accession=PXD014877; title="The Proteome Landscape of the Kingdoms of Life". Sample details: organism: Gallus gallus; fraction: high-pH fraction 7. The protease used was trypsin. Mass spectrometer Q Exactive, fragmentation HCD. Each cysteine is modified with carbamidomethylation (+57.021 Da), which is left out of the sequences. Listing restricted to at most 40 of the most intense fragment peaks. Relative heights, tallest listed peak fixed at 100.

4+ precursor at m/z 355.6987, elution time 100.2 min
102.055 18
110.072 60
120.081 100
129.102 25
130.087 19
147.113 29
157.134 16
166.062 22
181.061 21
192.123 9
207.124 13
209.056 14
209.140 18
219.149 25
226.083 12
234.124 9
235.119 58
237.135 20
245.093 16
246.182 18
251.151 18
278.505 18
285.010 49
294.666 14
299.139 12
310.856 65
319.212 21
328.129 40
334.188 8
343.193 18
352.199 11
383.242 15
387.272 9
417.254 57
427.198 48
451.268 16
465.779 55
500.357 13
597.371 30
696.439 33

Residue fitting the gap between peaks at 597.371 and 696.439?
The observed gap, 99.068, agrees with the residue mass of valine (V), 99.068.

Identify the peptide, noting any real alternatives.
ENFVPHVTLHVK
Confidence: firm

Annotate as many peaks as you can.
ion	m/z
y1	147.113
y2	246.182
y3	383.242
y3++	192.123
y5	597.371
y6	696.439
y7++	417.254
y7+++	278.505
y8++	465.779
y8+++	310.856
y1-H2O	129.102
y1-NH3	130.087
b2-H2O	226.083
a1	102.055
PH-CO internal	207.124
HV-CO internal	209.140
PH internal	235.119
HV internal	237.135
LH internal	251.151
VPH internal	334.188
TLH internal	352.199
HVTL internal	451.268
imm H	110.072
imm F	120.081

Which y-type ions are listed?
y1, y2, y3, y5, y6, y7 and y8.

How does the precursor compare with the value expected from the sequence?
Theoretical m/z 355.6990; mass error -0.9 ppm.

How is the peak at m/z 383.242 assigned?
mz=383.242; ion=y3; description=the last 3 residues (HVK), charge 1+

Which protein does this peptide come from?
Zinc finger protein 292 (ZNF292, A0A8V0XLS8, Gallus gallus), residues 407 to 418.